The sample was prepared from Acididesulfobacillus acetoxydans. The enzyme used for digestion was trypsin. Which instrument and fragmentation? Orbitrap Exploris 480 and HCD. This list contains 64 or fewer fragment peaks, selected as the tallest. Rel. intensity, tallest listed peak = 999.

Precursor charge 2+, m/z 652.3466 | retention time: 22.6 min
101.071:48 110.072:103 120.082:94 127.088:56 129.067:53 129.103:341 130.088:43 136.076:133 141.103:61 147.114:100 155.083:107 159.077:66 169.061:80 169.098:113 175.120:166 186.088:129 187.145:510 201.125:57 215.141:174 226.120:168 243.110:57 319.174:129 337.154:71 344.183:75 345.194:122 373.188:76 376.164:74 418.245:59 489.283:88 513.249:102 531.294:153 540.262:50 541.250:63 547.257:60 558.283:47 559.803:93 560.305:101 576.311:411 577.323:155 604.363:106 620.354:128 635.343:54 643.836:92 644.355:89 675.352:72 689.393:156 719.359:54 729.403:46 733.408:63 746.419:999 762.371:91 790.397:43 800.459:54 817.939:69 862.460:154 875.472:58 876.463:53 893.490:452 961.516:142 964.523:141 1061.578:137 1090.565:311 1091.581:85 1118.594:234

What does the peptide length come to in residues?
A total of 14 residues.

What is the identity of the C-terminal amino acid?
Arginine, R.

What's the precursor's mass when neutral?
It comes to 1302.679 Da, via (m/z − 1.00728) × 2.

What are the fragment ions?
  101.071 imm(Q)
  120.082 imm(F)
  127.088 int(GP-CO)
  141.103 int(PA-CO)
  155.083 int(GP)
  159.077 int(SA)
  169.061 b2-NH3
  169.098 int(PA)
  175.120 y1
  186.088 b2
  201.125 int(IS)
  226.120 int(GPA)
  243.110 b3
  319.174 y3
  373.188 int(GPAF)
  418.245 y4
  489.283 y5
  531.294 y11²⁺
  540.262 b6-H2O
  541.250 b6-NH3
  559.803 y12²⁺
  560.305 y12²⁺ isotope
  576.311 y6
  643.836 parent-NH3²⁺
  689.393 y7
  746.419 y8
  875.472 y9-H2O
  876.463 y9-NH3
  893.490 y9
  964.523 y10
  1061.578 y11
  1118.594 y12

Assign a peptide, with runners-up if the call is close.
GQGPAFGISAVSGR (high)
Likely also present: TIEVEEGTSLVK, 2+, precursor 652.85. Ions: y1 147.114, b2 215.141, b3 344.183, y7 733.408, y8 862.460, y10 1090.565